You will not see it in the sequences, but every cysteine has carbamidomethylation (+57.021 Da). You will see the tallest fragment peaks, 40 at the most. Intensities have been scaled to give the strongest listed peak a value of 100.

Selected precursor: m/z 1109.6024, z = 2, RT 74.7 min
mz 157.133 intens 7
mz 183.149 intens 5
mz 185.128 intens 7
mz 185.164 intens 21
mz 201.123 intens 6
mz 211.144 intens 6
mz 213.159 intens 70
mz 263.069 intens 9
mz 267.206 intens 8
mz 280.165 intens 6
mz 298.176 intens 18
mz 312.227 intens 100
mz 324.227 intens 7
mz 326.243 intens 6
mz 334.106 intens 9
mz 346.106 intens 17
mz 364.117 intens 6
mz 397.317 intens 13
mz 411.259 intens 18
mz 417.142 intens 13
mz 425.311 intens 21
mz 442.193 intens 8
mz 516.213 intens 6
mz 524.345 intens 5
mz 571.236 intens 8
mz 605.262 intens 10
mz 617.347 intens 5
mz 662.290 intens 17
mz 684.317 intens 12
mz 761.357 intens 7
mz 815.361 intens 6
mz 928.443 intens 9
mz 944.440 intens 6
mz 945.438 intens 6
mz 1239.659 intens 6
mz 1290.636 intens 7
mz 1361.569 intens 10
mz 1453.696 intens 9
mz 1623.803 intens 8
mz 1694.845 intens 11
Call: SPLLIAGLYADGETTVIEEVK
Estimated probability: 0.90
PTMs: none; Formula: C100H164N22O34; Calculated mass: 2217.1780 Da; Mass error: +5.5 ppm; Share of listed intensity explained: 17%; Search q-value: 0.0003; Source protein: 3-phosphoshikimate 1-carboxyvinyltransferase (aroA, A3DGD9); Location: 169-189; Protein's organism: Acetivibrio thermocellus; Measured neutral mass: 2217.190 Da
Assigned peaks:
- 617.347: y5
- 1290.636: y12
- 1453.696: y13
- 1623.803: y15
- 1694.845: y16
- 298.176: b3
- 411.259: b4
- 524.345: b5
- 280.165: b3-H2O

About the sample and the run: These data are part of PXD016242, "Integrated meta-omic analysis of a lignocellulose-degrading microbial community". Proteolytic enzyme: trypsin. The instrument was Q Exactive, and the fragmentation method was HCD.